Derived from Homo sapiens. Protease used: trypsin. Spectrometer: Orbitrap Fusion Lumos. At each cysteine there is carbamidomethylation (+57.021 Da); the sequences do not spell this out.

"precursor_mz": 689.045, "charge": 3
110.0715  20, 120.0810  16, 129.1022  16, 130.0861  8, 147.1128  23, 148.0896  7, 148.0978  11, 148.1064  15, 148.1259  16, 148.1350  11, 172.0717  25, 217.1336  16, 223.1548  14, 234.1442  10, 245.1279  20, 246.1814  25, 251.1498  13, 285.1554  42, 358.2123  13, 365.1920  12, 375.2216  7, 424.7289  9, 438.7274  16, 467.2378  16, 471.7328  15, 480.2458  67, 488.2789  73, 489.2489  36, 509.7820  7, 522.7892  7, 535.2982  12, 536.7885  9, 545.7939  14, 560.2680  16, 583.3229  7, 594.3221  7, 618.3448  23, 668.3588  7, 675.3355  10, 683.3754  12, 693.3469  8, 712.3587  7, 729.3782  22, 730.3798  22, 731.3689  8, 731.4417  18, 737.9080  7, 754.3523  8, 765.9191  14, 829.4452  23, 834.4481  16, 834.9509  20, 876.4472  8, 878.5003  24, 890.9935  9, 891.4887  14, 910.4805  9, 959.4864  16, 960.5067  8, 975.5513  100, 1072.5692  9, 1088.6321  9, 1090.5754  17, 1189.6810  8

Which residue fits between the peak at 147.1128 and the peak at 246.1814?
The spacing comes out at 99.0686. That corresponds to valine (V), residue mass 99.0684.

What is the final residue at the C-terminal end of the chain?
K, that is, lysine.

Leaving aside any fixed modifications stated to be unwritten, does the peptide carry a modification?
No modifications to list.

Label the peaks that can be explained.
147.1128 = y1; 246.1814 = y2; 375.2216 = y3; 618.3448 = y5; 878.5003 = y7; 975.5513 = y8; 488.2789 = y8^2; 1088.6321 = y9; 1189.6810 = y10; 765.9191 = y13^2; 834.4481 = y14^2; 890.9935 = y15^2; 172.0717 = b2; 285.1554 = b3; 535.2982 = b5; 729.3782 = b7; 365.1920 = b7^2; 876.4472 = b8; 438.7274 = b8^2; 489.2489 = b9^2; 1090.5754 = b10; 545.7939 = b10^2; 594.3221 = b11^2; 910.4805 = b16^2; 129.1022 = y1-18; 130.0861 = y1-17; 712.3587 = b7-17; 959.4864 = b9-18; 480.2458 = b9-18^2; 1072.5692 = b10-18; 536.7885 = b10-18^2; 683.3754 = prec-17^3; 217.1336 = internal PF-28; 223.1548 = internal LH-28; 245.1279 = internal PF; 251.1498 = internal LH; 358.2123 = internal LPF; 730.3798 = internal PFLKDE; 110.0715 = immonium H; 120.0810 = immonium F; 834.9509 = y14^2 isotope; 891.4887 = y15^2 isotope

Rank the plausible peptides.
NGLLHGHFTLPFLKDEVK (prob. 99%)